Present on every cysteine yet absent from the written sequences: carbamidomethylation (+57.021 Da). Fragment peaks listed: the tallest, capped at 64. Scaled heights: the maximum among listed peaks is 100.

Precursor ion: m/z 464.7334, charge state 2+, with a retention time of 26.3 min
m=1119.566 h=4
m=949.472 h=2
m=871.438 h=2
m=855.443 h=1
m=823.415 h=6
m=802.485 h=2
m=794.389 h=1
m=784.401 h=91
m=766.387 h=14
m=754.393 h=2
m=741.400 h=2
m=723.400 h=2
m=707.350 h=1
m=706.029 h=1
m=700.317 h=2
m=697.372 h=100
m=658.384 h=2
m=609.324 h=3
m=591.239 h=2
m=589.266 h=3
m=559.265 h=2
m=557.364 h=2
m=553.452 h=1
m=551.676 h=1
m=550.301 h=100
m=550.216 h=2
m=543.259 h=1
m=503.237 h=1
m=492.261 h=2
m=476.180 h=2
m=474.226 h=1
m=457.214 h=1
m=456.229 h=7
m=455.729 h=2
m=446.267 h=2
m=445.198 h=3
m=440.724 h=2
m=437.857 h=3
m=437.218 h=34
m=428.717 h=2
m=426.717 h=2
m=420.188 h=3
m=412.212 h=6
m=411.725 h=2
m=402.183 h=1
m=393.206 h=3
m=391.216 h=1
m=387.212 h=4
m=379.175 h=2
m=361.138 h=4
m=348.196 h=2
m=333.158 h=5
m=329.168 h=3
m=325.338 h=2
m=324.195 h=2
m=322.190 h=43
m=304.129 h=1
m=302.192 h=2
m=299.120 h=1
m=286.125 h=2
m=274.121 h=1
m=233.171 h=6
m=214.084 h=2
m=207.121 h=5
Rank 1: GSSFIDFR [0.99]
Formula: C42H61N11O13
Theoretical neutral mass: 927.4450 Da
Mass error: +7.8 ppm
Bond coverage: 6 of 7
Peaks accounted for:
| m/z | ion |
|---|---|
| 322.190 | y2 |
| 437.218 | y3 |
| 550.301 | y4 |
| 697.372 | y5 |
| 784.401 | y6 |
| 871.438 | y7 |
| 420.188 | y3-NH3 |
| 766.387 | y6-H2O |
| 214.084 | b3-H2O |
| 589.266 | b6-H2O |
| 455.729 | parent-H2O²⁺ |
| 348.196 | internal SFI |

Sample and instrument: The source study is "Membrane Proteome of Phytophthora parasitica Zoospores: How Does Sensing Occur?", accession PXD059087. Sample from Phytophthora nicotianae. Recorded for this sample: material: zoospore flagella membrane fraction; time: zoospore stage; medium: V8 liquid medium, then 2% water agar for 7 days, zoospores released in water; extract: membrane-enriched (Mem-PER), SDS-PAGE gel band in-gel tryptic digest. Digestion protease: trypsin. Measured on timsTOF Pro.